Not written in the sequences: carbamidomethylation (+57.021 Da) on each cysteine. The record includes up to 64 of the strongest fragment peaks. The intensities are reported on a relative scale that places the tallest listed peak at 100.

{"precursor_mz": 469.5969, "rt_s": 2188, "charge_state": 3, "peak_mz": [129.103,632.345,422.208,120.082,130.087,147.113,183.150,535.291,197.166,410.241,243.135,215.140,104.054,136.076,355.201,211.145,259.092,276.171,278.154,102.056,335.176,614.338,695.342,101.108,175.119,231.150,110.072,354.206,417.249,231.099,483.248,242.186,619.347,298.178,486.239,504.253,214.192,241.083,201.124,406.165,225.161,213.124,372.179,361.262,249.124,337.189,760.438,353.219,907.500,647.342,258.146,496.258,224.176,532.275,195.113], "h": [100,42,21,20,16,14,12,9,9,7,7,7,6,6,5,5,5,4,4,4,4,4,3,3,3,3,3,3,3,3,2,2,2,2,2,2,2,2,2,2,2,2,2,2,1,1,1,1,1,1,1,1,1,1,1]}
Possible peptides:
1. KIEEFKPLSGMK | 0.99
Chemical formula: C64H107N15O18S
Matched intensity: 87%
Bonds covered: 9 of 11
Protein: Cysteine--tRNA ligase (cysS, A0A0B7GS82)
Residues: 12-23
Precursor neutral mass: 1405.769 Da
Residues the ladder does not order: K1-I2
Peaks accounted for:
101.11,a1
102.06,imm E
104.05,imm M
120.08,imm F
129.10,y1-H2O
130.09,y1-NH3
147.11,y1
183.15,PL-CO internal
201.12,LS internal
211.15,PL internal
214.19,a2
215.14,IE-CO internal
224.18,b2-H2O
225.16,b2-NH3
231.10,EE-CO internal
241.08,EE-H2O internal
242.19,b2
243.14,IE internal
258.15,LSG internal
259.09,EE internal
276.17,FK internal
278.15,y2
298.18,PLS internal
335.18,y3
353.22,b3-H2O
354.21,b3-NH3
355.20,PLSG internal
372.18,IEE internal
406.17,EEF internal
422.21,y4
483.25,b4-NH3
486.24,PLSGM internal
535.29,y5
614.34,y6-H2O
619.35,a5
632.35,y6
647.34,b5
760.44,y7
907.50,y8

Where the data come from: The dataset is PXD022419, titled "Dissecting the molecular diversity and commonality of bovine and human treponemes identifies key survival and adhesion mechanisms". The sample: material: cell pellet. Protease for the digest: trypsin. These spectra were measured on Q Exactive.